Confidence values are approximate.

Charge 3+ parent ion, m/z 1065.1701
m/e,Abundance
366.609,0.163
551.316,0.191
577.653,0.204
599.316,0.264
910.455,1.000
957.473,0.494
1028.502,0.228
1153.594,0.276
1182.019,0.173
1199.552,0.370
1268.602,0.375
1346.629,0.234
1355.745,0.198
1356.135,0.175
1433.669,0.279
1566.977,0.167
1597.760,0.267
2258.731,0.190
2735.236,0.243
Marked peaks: y5 = 551.32; y9 = 910.46; b8 = 957.47; b9 = 1028.50; y12 = 1153.59; b11 = 1199.55; y13 = 1268.60; b12 = 1346.63; b13 = 1433.67; y16 = 1597.76
Leading candidate: (cam)-IGDREVTEAGNFSYTDLDGSVSSGQGLYAK, 35%
Observed mass: 3192.488 Da

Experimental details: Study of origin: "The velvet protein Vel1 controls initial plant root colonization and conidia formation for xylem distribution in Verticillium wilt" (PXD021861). The sample material stems from Verticillium dahliae JR2. Sample conditions: strain: JR2; material: mycelium; medium: potato dextrose medium; time: 72 h growth; extract: GFP-Trap affinity pull-down. The enzyme used for digestion was trypsin. The instrument used was Q Exactive HF. Fragment m/z values are singly charged equivalents where a charge could be assigned, and as recorded otherwise.